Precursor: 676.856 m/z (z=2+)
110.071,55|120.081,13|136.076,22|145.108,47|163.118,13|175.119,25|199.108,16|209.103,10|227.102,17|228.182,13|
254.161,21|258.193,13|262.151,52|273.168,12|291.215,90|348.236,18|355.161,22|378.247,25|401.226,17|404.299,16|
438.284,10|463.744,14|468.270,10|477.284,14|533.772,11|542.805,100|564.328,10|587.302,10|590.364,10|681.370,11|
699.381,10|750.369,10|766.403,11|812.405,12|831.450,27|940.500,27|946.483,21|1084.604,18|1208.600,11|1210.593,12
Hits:
1. [+144.1021]-GAQWYLIDSR | 0.99
Modifications: an iTRAQ 4-plex tag on the N-terminus; Calculated monoisotopic mass: 1351.7006 Da; Backbone bonds with an ion: 6 of 9; Protein: Ubiquitin carboxyl-terminal hydrolase 4 (Usp4, P35123); Location: 31-40; Order not fixed by the main ion series: G1-A2, L6-D8
Ion assignments: y2 262.151, intact tag 145.108, y1 175.119, Y immonium 136.076, b3 401.226, b2 273.168, y6 766.403, b5 750.369, b4 587.302

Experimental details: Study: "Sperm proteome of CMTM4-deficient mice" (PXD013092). Organism: Mus musculus. Conditions of this sample: material: sperm; itraq mix: Cmtm4 knockout and wild type. The proteins had been digested by trypsin. The experiment used Q Exactive as its mass spectrometer.